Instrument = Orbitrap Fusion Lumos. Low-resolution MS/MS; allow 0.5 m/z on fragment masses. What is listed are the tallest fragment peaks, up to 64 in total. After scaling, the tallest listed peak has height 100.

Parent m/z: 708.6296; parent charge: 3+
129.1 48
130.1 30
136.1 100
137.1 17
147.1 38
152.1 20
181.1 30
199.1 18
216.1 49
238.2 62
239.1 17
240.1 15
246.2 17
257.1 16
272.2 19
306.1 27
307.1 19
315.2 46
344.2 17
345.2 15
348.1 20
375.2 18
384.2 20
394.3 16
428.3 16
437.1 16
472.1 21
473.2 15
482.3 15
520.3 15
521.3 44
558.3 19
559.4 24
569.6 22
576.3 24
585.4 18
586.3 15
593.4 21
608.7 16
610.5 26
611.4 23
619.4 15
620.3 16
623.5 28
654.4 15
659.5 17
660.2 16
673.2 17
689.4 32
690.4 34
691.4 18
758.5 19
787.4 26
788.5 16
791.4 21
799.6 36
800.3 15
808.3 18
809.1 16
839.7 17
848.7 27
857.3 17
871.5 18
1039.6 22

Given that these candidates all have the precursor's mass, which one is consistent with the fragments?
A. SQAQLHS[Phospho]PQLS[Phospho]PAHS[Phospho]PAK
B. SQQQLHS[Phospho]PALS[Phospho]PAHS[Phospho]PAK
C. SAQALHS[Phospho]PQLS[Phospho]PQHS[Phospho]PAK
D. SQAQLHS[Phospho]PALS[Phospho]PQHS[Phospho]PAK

Answer: B, SQQQLHS[Phospho]PALS[Phospho]PAHS[Phospho]PAK. Compare the matched b and y ions: 10 for A, 13 for B, 8 for C and 6 for D.

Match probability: 0.99
Marked peaks:
147.1	y1
315.2	y3
482.3	y4
619.4	y5
690.4	y6
787.4	y7
394.3	y7++
216.1	b2
344.2	b3
472.1	b4
585.4	b5
129.1	y1-H2O
384.2	y4-H3PO4
521.3	y5-H3PO4
689.4	y7-H3PO4
199.1	b2-NH3
791.4	b7-H3PO4
620.3	b11-H3PO4++
569.6	y11-H3PO4++ or y10++
660.2	b17+++ or b11-H2O++
691.4	y6 isotope
788.5	y7 isotope